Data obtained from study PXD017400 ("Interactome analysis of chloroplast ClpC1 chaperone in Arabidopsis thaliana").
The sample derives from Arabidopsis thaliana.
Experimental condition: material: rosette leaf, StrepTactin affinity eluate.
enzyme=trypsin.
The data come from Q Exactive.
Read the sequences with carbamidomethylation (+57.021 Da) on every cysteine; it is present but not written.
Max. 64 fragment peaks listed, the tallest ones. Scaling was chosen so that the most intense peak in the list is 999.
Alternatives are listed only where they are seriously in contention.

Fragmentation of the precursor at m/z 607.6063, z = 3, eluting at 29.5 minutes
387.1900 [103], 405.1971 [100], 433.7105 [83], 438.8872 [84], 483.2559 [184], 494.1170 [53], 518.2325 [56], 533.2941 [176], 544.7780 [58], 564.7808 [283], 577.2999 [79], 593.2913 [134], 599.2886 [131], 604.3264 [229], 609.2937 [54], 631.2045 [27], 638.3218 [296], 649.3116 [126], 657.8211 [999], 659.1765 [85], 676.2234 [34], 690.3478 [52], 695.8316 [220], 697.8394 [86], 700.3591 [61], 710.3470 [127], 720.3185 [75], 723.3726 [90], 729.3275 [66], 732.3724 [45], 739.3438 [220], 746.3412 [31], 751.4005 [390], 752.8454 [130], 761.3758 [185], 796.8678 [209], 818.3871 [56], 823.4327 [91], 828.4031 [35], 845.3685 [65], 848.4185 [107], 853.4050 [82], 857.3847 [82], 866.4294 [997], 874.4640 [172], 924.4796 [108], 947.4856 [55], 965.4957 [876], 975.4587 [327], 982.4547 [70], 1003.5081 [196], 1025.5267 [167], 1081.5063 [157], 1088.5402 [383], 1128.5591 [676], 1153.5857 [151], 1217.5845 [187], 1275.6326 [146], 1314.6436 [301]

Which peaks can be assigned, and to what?
387.1900 is y3-H2O+, 405.1971 is y3+, 433.7105 is y7++, 483.2559 is y8++, 533.2941 is y4+, 564.7808 is y9++, 604.3264 is y5+, 638.3218 is y10++, 676.2234 is b6-NH3+, 695.8316 is y11++, 739.3438 is y12++, 751.4005 is y6+, 796.8678 is y13++, 845.3685 is y14-NH3++, 848.4185 is y7-H2O+, 866.4294 is y7+, 947.4856 is y8-H2O+, 965.4957 is y8+, 1128.5591 is y9+, 1275.6326 is y10+

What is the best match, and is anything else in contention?
NNDSDFYVDFAKEEK
P(correct): 99%

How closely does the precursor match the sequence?
The calculated m/z comes out at 607.6040, for an error of +3.8 ppm.

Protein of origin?
Alpha-glucan water dikinase 1, chloroplastic (GWD1, Q9SAC6), residues 467 to 481; the same sequence is also encoded elsewhere (other genes: 2).

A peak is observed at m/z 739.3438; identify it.
m/z 739.3438 is assigned as y12++, that is, the last 12 residues (SDFYVDFAKEEK), charge 2+.

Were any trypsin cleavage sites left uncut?
Missed cleavages: 1; C-terminal to K12.